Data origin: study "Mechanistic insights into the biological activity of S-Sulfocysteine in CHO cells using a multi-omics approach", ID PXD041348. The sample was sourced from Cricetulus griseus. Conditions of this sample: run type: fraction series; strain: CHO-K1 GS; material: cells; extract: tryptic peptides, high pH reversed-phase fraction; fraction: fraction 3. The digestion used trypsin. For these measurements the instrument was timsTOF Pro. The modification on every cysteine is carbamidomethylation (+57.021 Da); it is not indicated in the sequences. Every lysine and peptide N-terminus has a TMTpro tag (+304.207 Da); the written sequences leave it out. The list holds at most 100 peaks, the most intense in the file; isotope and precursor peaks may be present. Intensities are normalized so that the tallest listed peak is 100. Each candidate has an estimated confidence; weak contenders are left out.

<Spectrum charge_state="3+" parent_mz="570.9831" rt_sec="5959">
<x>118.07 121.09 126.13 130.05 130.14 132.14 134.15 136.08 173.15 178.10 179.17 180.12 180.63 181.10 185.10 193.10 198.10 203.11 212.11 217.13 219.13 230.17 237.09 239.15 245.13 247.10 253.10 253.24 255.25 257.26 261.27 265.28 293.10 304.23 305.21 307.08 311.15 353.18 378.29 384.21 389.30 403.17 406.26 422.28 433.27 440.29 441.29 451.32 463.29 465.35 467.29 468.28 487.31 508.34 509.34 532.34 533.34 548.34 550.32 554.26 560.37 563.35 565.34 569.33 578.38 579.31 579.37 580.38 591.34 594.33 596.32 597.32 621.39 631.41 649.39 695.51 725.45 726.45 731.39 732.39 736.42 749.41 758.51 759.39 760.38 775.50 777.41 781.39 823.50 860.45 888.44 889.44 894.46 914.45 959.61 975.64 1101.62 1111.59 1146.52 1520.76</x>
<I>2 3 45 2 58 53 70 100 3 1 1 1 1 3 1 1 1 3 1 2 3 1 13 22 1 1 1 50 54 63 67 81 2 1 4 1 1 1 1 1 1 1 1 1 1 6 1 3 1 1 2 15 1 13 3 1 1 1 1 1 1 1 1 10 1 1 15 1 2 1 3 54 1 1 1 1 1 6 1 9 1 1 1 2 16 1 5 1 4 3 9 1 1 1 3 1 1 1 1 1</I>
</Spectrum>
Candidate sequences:
1) YEYQPFAGK (confidence 0.99)
Elemental formula: C69[13C]14H121N13[15N]4O21
Calculated mass: 1709.9274 Da
Bonds covered: 8 of 8
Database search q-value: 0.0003
Order not fixed by the main ion series: none
Fragment annotation: 126.13 (reporter), 130.14 (reporter), 132.14 (reporter), 134.15 (reporter), 136.08 (imm(Y)), 305.21 (whole tag), 440.29 (a_1), 441.29 (a_1 13C), 451.32 (y_1), 468.28 (b_1), 508.34 (y_2), 509.34 (y_2 13C), 569.33 (a_2), 579.31 (b_2-H2O), 579.37 (y_3), 580.38 (y_3 13C), 597.32 (b_2), 726.45 (y_4), 732.39 (a_3), 760.38 (b_3), 823.50 (y_5), 860.45 (a_4), 888.44 (b_4), 889.44 (b_4 13C)